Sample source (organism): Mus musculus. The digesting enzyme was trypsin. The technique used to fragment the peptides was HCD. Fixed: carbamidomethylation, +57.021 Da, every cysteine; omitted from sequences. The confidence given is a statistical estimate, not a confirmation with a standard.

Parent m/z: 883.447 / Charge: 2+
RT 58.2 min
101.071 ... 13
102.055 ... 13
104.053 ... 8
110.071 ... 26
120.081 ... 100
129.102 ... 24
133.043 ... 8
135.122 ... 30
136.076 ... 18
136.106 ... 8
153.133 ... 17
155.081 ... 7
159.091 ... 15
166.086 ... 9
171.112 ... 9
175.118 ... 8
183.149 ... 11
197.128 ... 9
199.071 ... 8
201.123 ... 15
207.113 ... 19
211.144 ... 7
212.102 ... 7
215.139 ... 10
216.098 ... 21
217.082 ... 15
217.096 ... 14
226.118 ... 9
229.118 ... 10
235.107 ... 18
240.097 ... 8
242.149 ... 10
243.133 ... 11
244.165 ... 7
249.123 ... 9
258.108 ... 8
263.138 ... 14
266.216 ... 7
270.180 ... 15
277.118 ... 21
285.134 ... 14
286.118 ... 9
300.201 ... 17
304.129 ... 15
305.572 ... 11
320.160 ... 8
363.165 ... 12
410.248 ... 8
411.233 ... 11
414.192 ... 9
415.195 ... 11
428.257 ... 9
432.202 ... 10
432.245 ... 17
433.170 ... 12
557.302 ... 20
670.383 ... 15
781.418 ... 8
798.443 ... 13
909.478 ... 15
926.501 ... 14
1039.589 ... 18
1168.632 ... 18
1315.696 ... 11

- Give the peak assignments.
  y1 +K(+6) 153.13
y2 +F 300.20
y3 +Q 428.26
y4 +E 557.30
y5 +L 670.38
y6 +Q 798.44
y7 +Q 926.50
y8 +L 1039.59
y9 +E 1168.63
y10 +F 1315.70
b2 +FS 235.11
y1-H2O 135.12
y1-NH3 136.11
y3-H2O 410.25
y3-NH3 411.23
y6-NH3 781.42
y7-NH3 909.48
b2-H2O 217.10
b3-H2O 304.13
b4-H2O 433.17
a2 207.11
int SE-H2O 199.07
int EL-CO 215.14
int SE 217.08
int EQ-H2O 240.10
int LQ 242.15
int EL 243.13
int EF-CO 249.12
int EQ 258.11
int EF 277.12
imm(Q) 101.07
imm(E) 102.06
imm(F) 120.08

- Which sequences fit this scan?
  FSSEFELQQLEQFK(+6) - 0.90

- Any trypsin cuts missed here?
  Missed cleavages: none.

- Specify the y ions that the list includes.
  y1, y2, y3, y4, y5, y6, y7, y8, y9 and y10.

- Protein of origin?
  Aminopeptidase N (Anpep, P97449), residues 908 to 921.